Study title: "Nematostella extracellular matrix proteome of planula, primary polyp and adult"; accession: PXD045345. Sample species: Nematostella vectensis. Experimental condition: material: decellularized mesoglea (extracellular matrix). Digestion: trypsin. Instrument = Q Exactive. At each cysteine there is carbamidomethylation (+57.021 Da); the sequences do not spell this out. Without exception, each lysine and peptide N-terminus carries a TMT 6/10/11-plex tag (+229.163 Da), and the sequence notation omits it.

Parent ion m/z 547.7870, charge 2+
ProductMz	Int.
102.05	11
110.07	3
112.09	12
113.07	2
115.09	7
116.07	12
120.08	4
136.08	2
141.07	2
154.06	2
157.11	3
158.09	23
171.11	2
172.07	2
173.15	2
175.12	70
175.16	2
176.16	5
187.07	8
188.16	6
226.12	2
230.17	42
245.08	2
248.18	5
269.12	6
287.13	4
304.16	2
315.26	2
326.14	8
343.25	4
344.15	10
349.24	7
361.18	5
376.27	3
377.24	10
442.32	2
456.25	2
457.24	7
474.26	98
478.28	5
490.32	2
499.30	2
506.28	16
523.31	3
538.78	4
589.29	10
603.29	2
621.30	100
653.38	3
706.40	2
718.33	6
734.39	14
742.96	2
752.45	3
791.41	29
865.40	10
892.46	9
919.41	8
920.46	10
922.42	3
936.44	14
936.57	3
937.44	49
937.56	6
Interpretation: FEDLGER, probability 0.99
Elemental formula: C45[13C]4H76N11[15N]O16
Precursor error: -1.1 ppm
Bonds covered: 6 of 6
Organism: Nematostella vectensis
Neutral mass: 1093.559 Da
Fragment assignments:
* 621.30 = b3
* 474.26 = y4
* 175.12 = y1
* 230.17 = tag ion
* 791.41 = b5
* 158.09 = y1-NH3
* 506.28 = b2
* 734.39 = b4
* 112.09 = imm(R-NH3)
* 102.05 = imm(E)
* 589.29 = y5
* 377.24 = b1
* 920.46 = b6
* 344.15 = y3-NH3
* 892.46 = a6
* 187.07 = int(GE)
* 457.24 = y4-NH3
* 349.24 = a1
* 718.33 = y6
* 478.28 = a2
* 361.18 = y3
* 287.13 = y2-NH3
* 538.78 = precursor-H2O^2
* 120.08 = imm(F)
* 157.11 = y1-H2O
* 706.40 = a4
* 456.25 = y4-H2O
* 304.16 = y2
* 171.11 = int(LG)
* 603.29 = b3-H2O
* 245.08 = int(ED)